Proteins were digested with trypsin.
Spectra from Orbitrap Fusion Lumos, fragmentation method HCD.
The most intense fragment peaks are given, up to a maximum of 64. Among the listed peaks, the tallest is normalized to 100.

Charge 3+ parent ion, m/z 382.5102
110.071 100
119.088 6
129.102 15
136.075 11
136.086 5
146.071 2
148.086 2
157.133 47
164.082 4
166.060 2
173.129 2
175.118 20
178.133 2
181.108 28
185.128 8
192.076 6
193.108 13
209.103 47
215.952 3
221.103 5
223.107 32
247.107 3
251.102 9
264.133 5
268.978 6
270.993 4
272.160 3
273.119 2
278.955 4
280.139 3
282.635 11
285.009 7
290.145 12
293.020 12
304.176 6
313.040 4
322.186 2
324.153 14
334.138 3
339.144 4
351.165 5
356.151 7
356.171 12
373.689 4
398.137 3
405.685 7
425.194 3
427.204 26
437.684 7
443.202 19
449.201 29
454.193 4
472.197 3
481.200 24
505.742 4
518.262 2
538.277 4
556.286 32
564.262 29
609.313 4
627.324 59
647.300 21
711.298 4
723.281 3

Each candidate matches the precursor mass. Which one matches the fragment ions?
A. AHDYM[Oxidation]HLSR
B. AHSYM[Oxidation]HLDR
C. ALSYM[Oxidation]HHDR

C (ALSYM[Oxidation]HHDR).

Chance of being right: 0.99
Peak identities:
y1	175.118
y2	290.145
y3	427.204
y4	564.262
y4++	282.635
y5	711.298
y5++	356.151
y6++	437.684
y7++	481.200
b2	185.128
b3	272.160
y2-NH3	273.119
y5-CH4SO	647.300
y5-CH4SO++	324.153
y6-CH4SO++	405.685
y7-CH4SO++	449.201
y7-H2O++	472.197
b5-CH4SO	518.262
a2	157.133
int SYM[Oxidation]	398.137
Imm-H	110.071
Imm-Y	136.075